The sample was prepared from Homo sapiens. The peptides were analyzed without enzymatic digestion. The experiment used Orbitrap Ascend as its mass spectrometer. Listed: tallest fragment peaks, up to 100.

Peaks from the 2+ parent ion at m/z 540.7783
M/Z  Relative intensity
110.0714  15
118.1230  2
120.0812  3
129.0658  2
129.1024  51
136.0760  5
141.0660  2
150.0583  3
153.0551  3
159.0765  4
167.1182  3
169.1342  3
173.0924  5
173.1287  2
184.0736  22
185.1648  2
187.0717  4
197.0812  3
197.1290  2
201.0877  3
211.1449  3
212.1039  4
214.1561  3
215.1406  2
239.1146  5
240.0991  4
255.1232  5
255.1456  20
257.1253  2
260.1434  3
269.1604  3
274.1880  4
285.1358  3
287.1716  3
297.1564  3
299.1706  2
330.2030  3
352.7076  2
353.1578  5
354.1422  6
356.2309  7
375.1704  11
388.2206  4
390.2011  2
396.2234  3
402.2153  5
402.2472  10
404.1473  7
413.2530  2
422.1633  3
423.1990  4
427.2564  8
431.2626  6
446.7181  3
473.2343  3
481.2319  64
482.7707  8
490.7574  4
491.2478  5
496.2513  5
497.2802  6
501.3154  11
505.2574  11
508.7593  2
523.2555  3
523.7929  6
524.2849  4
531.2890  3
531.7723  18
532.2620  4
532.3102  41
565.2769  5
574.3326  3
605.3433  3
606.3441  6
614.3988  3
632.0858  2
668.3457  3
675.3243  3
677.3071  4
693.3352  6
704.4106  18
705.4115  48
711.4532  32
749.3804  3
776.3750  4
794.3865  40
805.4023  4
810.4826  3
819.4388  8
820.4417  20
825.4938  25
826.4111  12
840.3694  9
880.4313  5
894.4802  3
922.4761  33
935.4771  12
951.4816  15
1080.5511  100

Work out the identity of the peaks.
  110.0714 H immonium
  120.0812 F immonium
  136.0760 Y immonium
  141.0660 b2-H2O
  159.0765 b2
  255.1456 y2
  269.1604 b3-H2O
  287.1716 b3
  388.2206 b4
  402.2153 y3
  473.2343 b8-H2O++
  496.2513 y8-H2O++
  505.2574 y8++
  531.7723 precursor-H2O++
  532.2620 precursor-NH3++
  565.2769 y4
  693.3352 y5
  776.3750 y6-H2O
  794.3865 y6
  826.4111 b7
  922.4761 y7
  1080.5511 precursor

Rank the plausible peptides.
- ASKTQYFHV (secure)
Probable co-eluting peptide: QQNPLVQRV [z=2] - b2 257.1253, y2 274.1880, y3 402.2472, y4 501.3154, y5 614.3988, y6 711.4532, y7 825.4938